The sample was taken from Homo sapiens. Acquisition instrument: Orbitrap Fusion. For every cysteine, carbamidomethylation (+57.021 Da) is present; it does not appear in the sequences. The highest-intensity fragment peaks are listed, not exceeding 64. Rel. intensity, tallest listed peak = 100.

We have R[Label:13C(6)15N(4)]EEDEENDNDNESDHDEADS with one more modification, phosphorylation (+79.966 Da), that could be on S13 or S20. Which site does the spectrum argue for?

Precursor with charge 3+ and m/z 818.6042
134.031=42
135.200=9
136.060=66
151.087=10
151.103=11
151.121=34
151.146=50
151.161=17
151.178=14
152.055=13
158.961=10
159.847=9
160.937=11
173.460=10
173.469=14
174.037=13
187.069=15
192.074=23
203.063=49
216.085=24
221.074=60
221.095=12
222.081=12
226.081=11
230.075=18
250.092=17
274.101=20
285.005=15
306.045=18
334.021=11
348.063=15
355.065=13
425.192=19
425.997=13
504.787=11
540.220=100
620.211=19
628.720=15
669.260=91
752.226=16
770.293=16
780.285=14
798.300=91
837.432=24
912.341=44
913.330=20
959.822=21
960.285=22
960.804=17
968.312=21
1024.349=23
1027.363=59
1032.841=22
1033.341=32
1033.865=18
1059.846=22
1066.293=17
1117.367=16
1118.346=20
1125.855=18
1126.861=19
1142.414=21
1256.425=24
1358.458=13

The site that agrees with y2 at 221.074 and b18(2+) at 1117.367 is S13 and not S20. Site = S13; peptide = R[Label:13C(6)15N(4)]EEDEENDNDNES[Phospho]DHDEADS.

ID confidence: high, 99%
Interpreted peaks:
| m/z | ion |
|---|---|
| 540.220 | b4 |
| 669.260 | b5 |
| 798.300 | b6 |
| 221.074 | y2 |
| 1027.363 | b8 |
| 203.063 | y2-18 |
| 912.341 | b7 |
| 1033.341 | b17-98(2+) M+1 |
| 1256.425 | b10 |
| 1032.841 | b17-98(2+) |
| 968.312 | b16-98(2+) |
| 913.330 | b7 M+1 |
| 274.101 | y3-18 |
| 425.192 | b3 |
| 620.211 | b10-17(2+) |
| 1125.855 | b19-98(2+) |
| 230.075 | ND internal |
| 1066.293 | y9-18 |
| 1117.367 | b18(2+) |
| 187.069 | AD internal |
| 628.720 | b10(2+) |
| 780.285 | b6-18 |
| 222.081 | y2 M+1 |